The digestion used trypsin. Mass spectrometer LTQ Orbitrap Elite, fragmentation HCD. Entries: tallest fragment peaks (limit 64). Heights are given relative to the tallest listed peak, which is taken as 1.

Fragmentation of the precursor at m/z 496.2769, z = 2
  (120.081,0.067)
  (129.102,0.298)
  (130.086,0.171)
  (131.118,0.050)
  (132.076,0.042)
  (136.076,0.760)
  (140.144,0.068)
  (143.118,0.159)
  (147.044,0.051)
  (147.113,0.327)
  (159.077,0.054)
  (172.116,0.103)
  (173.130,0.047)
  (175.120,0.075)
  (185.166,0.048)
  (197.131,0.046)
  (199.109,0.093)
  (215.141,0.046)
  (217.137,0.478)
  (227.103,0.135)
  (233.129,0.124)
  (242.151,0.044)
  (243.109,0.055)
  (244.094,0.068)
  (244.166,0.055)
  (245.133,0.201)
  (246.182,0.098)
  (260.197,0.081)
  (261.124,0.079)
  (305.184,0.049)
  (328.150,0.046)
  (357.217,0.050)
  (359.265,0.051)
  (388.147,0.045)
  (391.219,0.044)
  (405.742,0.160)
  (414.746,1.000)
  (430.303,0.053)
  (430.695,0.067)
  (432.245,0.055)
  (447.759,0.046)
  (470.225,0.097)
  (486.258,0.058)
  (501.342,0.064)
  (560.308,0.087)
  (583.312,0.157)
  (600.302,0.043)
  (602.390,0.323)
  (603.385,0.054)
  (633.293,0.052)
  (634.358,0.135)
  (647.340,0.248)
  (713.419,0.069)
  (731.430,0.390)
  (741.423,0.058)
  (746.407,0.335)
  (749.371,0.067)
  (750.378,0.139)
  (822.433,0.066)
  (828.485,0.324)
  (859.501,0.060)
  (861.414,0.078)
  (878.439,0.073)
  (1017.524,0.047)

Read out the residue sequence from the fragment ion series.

The neutral mass of the precursor (m/z 496.2769, 2+) is 990.539 Da.

With water plus a proton (19.018) as the starting point, the y ladder from the C-terminus reads:
y1 147.113: +128.095 = K
y2 246.182: +99.069 = V
y3 359.265: +113.083 = L/I
y4 430.303: +71.038 = A
y5 501.342: +71.039 = A
y6 602.390: +101.048 = T
y7 731.430: +129.040 = E
y8 828.485: +97.055 = P
Delta mass, final y ion to intact peptide (MH+): 163.06 = Y

Beginning at a proton (1.007), read the b ions from the N-terminus:
b2 261.124: +260.117 = a gap that may be L/I + M(+15.99), or P + Y (this step gives no order)
b ion 633.293: +372.169 = a mass that would fit W + W
Mass difference, last b ion to MH+ minus H2O: 340.24 = a gap (residues unknown)

For the matched peptide, YPETAALVK, the calculated mass is 990.539 Da. The mass differences alone cannot distinguish L from I.

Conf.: near certain, 99%
Annotated peaks:
  129.10 y1-H2O
  130.09 y1-NH3
  136.08 Imm-Y
  147.11 y1
  199.11 internal PE-CO
  227.10 internal PE
  233.13 a2
  246.18 y2
  261.12 b2
  328.15 internal PET
  357.22 y7-H2O^2
  359.27 y3
  405.74 y8-H2O^2
  414.75 y8^2
  430.30 y4
  470.23 internal PETAA
  501.34 y5
  583.31 internal PETAAL
  602.39 y6
  633.29 b6
  713.42 y7-H2O
  731.43 y7
  828.49 y8